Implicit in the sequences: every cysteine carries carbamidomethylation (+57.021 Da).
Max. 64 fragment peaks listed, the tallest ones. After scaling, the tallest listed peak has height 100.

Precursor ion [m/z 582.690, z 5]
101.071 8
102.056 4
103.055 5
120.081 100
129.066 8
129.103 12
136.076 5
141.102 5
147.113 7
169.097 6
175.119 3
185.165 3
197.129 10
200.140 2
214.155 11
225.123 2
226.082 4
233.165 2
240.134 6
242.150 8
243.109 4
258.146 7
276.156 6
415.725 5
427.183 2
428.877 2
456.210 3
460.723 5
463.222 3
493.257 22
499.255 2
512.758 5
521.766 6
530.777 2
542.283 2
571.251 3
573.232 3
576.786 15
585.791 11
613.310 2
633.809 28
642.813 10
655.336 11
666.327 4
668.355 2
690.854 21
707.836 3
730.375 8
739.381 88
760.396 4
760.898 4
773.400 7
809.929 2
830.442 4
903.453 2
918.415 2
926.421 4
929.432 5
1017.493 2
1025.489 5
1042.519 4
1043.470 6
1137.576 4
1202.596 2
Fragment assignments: y1 (147.113); y2 (276.156); y9 (1137.576); y11(2+) (655.336); y12(2+) (690.854); y13(2+) (739.381); y13(3+) (493.257); y14(3+) (542.283); b2 (242.150); b9 (1042.519); b9(2+) (521.766); b10(2+) (585.791); y1-18 (129.103); y2-18 (258.146); y13-18(2+) (730.375); b2-17 (225.123); b4-17 (427.183); b8-17 (926.421); b8-18(2+) (463.222); b9-17 (1025.489); b9-18(2+) (512.758); b10-18(2+) (576.786); b12-18(2+) (707.836); a1 (101.071); a2 (214.155); int PA-28 (141.102); int PA (169.097); int PAA (240.134); int PAATD (456.210); E immonium (102.056); F immonium (120.081)
Candidate peptides:
1. QISDVERDVQN(+0.98)FPAATDEKDKFVEK	0.45
2. QISDVERDVQNFPAATDEKDKFVEK picked at isotope +1	0.40
The 1 Da shift has two readings: isotope or deamidation.
Protein match: Protein diaphanous homolog 1 (DIAPH1, O60610); Organism: Homo sapiens; Precursor neutral mass: 2908.414 Da

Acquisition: The sample derives from Homo sapiens. Enzymatic digestion was performed using trypsin. The data were collected using HCD fragmentation.